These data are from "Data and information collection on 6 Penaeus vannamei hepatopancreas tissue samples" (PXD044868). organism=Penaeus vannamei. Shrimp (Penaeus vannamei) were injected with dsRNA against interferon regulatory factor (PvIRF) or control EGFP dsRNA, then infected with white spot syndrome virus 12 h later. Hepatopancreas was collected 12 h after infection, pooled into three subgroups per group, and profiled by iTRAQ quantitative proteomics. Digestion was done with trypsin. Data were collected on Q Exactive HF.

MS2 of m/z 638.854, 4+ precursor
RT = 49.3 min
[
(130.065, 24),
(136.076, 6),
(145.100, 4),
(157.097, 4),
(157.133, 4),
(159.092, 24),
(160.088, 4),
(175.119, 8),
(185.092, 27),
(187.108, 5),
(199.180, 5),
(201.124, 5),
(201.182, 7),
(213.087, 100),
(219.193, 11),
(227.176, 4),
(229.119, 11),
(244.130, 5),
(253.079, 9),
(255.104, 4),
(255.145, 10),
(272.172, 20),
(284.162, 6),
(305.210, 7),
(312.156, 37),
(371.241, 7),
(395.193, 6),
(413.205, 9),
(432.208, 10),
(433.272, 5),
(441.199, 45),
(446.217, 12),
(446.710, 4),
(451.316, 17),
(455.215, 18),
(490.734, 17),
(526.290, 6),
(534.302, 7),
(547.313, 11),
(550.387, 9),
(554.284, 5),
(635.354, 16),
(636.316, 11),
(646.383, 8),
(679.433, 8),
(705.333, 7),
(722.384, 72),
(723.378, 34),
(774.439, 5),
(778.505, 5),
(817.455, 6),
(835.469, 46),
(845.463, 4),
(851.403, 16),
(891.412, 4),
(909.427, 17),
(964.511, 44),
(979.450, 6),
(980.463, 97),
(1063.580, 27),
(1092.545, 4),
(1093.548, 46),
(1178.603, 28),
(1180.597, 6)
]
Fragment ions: 305.21 is intact tag | 433.27 is b1 | 451.32 is y1 | 547.31 is b2 | 550.39 is y2 | 646.38 is b3 | 679.43 is y3 | 774.44 is b4 | 778.51 is y4 | 845.46 is b5
Shortlist:
  [iTRAQ8plex]-QNVQAEELC[Carbamidomethyl]IGDIVEVK[iTRAQ8plex] | 90%
Modified residues: an iTRAQ 8-plex tag on the N-terminus, carbamidomethylation on C9 and an iTRAQ 8-plex tag on K17 | Elemental formula: C96[13C]14H186N28[15N]2O36S | Cleavages seen: 9 of 16 | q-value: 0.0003 | Order not fixed by the main ion series: E6-I13